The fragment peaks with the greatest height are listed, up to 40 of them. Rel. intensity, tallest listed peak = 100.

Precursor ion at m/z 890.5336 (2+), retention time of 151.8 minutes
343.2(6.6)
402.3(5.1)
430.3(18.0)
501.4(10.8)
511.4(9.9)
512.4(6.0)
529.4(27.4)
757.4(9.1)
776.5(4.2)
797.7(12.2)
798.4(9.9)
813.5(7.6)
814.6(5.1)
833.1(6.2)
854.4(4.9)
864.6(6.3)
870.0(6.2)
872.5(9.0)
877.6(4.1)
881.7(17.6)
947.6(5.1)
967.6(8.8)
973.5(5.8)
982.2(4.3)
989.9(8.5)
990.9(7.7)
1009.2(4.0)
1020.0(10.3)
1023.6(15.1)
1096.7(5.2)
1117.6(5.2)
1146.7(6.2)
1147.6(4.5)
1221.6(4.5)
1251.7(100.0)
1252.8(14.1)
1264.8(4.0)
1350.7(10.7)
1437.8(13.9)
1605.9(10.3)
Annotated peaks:
b1: 343.2
a2: 402.3
b2: 430.3
a3: 501.4
b3-H2O: 511.4
b3: 529.4
b5: 757.4
y7: 813.5
y7 M+1: 814.6
b6: 854.4
parent-H2O²⁺: 881.7
b7: 967.6
y9: 1023.6
y11: 1251.7
y11 M+1: 1252.8
b10: 1264.8
y12: 1350.7
y13: 1437.8
b13: 1605.9
Peptide candidates:
  [TMT6plex]-LSVPMPLPTVLLDR, 99%
Mods: a TMT 6/10/11-plex tag on the N-terminus | Precursor error: -0.3 ppm | Explained intensity: 69% | Bond coverage: 8 of 13 | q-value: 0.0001 | Protein: DmX-like protein 2 (DMXL2, Q8TDJ6) | Protein positions: 480-493 | Taxon: Homo sapiens | Measured neutral mass: 1779.053 Da | Residues whose order the peaks leave open: P4-M5, P8-V10, L11-D13

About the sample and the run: Sample from Homo sapiens. Cleaved with trypsin. The fragmentation method was CID, and the measurements were made on Orbitrap Fusion Lumos. Fragment masses are of low resolution, good to about 0.5 m/z.